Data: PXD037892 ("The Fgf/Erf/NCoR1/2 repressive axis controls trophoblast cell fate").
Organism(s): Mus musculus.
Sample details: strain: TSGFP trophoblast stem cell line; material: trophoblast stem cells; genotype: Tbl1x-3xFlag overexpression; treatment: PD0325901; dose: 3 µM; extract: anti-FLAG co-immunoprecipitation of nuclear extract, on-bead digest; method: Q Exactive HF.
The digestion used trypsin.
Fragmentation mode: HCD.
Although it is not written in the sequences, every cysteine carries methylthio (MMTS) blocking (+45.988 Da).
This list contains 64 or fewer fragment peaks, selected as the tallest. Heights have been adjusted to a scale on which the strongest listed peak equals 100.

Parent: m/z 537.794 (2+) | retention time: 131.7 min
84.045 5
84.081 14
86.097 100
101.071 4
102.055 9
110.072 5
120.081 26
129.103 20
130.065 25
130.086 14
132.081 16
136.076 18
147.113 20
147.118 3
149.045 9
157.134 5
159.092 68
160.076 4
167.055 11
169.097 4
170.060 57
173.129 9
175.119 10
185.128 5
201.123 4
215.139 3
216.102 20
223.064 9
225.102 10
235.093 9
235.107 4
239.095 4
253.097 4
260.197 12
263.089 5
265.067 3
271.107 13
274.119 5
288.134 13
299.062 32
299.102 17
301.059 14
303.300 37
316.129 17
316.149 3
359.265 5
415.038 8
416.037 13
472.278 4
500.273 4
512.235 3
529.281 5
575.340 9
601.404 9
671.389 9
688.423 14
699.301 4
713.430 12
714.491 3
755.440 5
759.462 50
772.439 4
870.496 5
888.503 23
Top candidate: WEALTDVLK
Estimated confidence: very strong, 99%
Modifications: none
Elemental formula: C50H79N11O15
Calculated mass: 1073.5757 Da
Backbone bonds with an ion: 7 of 8
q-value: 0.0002
Source protein: DNA repair endonuclease XPF (Ercc4, Q9QZD4)
Protein's organism: Mus musculus
Observed mass: 1073.573 Da
Order not shown by the fragments: T5-D6
Peak annotations: 147.113 y1 +K, 260.197 y2 +L, 359.265 y3 +V, 575.340 y5 +TD, 688.423 y6 +L, 759.462 y7 +A, 888.503 y8 +E, 316.129 b2 +WE, 129.103 y1-H2O, 130.086 y1-NH3, 870.496 y8-H2O, 288.134 a2, 529.281 precursor-NH3++, 157.134 internal AL-CO, 185.128 internal AL, 215.139 internal LT, 316.149 internal TDV, 84.045 imm(E-H2O), 84.081 imm(K-NH3), 86.097 imm(L/I), 102.055 imm(E), 159.092 imm(W)